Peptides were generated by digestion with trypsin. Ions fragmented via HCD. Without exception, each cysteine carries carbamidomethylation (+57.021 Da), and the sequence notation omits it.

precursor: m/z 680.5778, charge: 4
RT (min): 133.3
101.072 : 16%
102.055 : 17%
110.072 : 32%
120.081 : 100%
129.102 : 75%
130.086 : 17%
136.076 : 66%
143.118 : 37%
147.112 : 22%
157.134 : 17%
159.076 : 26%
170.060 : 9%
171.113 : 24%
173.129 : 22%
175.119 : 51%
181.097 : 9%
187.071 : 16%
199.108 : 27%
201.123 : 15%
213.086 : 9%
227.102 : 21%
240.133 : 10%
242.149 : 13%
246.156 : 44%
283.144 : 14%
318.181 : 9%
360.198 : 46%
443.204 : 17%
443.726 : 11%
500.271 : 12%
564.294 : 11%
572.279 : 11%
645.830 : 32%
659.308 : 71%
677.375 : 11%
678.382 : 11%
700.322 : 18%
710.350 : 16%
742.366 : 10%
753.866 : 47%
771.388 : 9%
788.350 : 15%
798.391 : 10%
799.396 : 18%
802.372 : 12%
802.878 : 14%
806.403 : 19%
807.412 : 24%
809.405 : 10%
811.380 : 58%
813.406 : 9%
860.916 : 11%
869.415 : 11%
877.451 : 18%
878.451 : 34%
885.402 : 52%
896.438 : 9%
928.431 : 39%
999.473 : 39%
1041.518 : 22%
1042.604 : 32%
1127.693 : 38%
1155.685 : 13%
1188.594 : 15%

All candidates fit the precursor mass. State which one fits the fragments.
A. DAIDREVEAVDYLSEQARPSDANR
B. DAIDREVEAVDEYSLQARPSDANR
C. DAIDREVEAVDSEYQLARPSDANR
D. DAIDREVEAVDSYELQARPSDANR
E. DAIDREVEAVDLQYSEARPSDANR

C, that is, DAIDREVEAVDSEYQLARPSDANR.

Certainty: 99%
Annotated peaks:
659.31	y6
136.08	immonium Y
811.38	y14²⁺
175.12	y1
753.87	y13²⁺
360.20	y3
928.43	b8
999.47	b9
143.12	internal AV-CO
645.83	y11²⁺
159.08	a2
171.11	internal AV
799.40	b7
700.32	b6
102.06	immonium E
187.07	b2
710.35	y12²⁺
101.07	immonium Q
788.35	b14-NH3²⁺
802.88	y14-NH3²⁺
242.15	internal QL
500.27	y9²⁺
802.37	y14-H2O²⁺
860.92	y15²⁺
869.42	y8-NH3
564.29	y10²⁺
443.73	y8²⁺
798.39	y7-NH3
896.44	y16²⁺